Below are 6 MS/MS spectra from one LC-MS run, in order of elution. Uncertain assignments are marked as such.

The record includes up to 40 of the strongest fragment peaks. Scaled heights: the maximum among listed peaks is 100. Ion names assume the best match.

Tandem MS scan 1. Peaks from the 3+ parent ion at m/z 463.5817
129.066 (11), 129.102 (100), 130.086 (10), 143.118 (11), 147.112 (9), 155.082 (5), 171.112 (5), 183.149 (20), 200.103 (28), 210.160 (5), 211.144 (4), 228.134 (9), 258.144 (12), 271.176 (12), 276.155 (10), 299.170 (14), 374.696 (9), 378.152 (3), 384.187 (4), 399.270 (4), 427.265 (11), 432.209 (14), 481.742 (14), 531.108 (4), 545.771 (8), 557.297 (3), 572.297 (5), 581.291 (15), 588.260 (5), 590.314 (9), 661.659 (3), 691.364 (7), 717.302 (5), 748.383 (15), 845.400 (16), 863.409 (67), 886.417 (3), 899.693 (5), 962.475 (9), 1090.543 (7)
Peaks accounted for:
147.112 y1 +K
962.475 y8
481.742 y8^2+
1090.543 y9 +Q
545.771 y9^2+
581.291 y10^2+ +A
427.265 b4
572.297 b10^2+
129.102 y1-18
130.086 y1-17
210.160 b2-18
211.144 b2-17
399.270 a4
Peptide matches: {"KVAQLEEDVMVK": 0.40, "none of these": 0.60}

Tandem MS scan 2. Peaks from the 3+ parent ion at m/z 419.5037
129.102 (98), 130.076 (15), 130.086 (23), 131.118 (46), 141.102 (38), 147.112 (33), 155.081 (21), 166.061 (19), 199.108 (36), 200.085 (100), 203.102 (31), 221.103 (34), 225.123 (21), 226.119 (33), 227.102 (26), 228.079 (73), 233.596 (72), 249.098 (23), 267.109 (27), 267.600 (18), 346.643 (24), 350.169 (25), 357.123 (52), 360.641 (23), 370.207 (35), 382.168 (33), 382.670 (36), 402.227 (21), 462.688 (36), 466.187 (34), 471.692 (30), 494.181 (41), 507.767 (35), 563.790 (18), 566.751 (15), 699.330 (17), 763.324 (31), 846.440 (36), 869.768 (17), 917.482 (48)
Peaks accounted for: -
Peptide matches: no confident match

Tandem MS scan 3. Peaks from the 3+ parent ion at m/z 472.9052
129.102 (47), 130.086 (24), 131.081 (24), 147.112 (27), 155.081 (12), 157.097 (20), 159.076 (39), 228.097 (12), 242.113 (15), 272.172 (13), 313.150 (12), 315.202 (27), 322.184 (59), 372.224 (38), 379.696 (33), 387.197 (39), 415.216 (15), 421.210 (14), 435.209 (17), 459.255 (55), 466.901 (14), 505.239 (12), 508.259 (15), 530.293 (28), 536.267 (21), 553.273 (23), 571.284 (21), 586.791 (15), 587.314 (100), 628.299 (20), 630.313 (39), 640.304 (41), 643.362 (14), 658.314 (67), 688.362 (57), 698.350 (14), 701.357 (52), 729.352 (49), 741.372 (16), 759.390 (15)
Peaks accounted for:
147.112 y1 +K
315.202 y3 +PA
372.224 y4 +G
459.255 y5 +S
530.293 y6 +A
587.314 y7 +G
688.362 y8 +T
387.197 b3 +TRE
571.284 b5 +PS
658.314 b6 +S
729.352 b7 +A
129.102 y1-18
130.086 y1-17
553.273 b5-18
640.304 b6-18
435.209 b9-18^2+
701.357 a7
466.901 p-18^3+
131.081 internal-SA-28
155.081 internal-GP
159.076 internal-SA
242.113 internal-SGP
313.150 internal-ASGP
Peptide matches: {"TREPSSATGASGPAK": 0.99}
Elemental formula: C57H97N19O23 | Organism: Marchantia polymorpha

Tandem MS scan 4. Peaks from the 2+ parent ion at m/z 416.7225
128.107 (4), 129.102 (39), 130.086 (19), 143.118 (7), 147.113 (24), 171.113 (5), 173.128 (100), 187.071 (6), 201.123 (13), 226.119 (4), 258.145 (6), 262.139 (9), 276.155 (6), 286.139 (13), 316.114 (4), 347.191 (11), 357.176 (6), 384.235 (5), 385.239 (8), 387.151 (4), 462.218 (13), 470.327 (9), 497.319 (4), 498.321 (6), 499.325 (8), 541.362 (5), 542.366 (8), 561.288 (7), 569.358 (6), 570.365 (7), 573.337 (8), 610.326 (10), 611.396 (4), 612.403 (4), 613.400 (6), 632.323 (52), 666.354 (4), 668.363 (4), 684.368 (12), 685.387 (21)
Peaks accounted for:
147.113 y1 +K
276.155 y2 +E
347.191 y3 +A
462.218 y4 +D
561.288 y5 +V
632.323 y6 +A
201.123 b2 +TV
129.102 y1-18
130.086 y1-17
258.145 y2-18
173.128 a2
143.118 internal-VA-28
171.113 internal-VA
187.071 internal-DA
286.139 internal-AVD
316.114 internal-DAE
357.176 internal-AVDA
Peptide matches: {"TVAVDAEK": 0.98}
Elemental formula: C35H61N9O14

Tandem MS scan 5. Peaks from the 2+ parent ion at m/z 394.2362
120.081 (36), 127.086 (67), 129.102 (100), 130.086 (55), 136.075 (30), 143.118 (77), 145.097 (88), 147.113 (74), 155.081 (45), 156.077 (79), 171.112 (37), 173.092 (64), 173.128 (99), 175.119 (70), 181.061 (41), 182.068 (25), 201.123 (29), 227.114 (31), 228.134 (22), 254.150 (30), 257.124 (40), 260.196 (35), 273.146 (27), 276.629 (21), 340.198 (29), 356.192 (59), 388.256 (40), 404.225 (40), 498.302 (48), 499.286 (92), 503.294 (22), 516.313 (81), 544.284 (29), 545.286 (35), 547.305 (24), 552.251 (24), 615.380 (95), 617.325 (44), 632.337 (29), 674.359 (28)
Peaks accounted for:
147.113 y1 +K
260.196 y2 +L
388.256 y3 +Q
516.313 y4 +Q
615.380 y5 +V
173.092 b2 +AT
129.102 y1-18
130.086 y1-17
498.302 y4-18
499.286 y4-17
155.081 b2-18
254.150 b3-18
145.097 a2
356.192 internal-VQQ
Peptide matches: {"ATVQQLK": 0.90}
Elemental formula: C34H62N10O11

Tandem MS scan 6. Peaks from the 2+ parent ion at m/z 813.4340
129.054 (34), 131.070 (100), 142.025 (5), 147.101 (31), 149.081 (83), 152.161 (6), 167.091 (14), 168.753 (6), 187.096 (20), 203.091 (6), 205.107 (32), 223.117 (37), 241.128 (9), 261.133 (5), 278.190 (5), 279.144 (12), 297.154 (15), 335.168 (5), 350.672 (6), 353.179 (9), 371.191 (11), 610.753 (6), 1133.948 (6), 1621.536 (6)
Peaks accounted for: -
Peptide matches: unidentified

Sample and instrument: Sample origin: Marchantia polymorpha. Digestion protease: trypsin. Acquisition details: instrument Orbitrap Exploris 480, fragmentation HCD.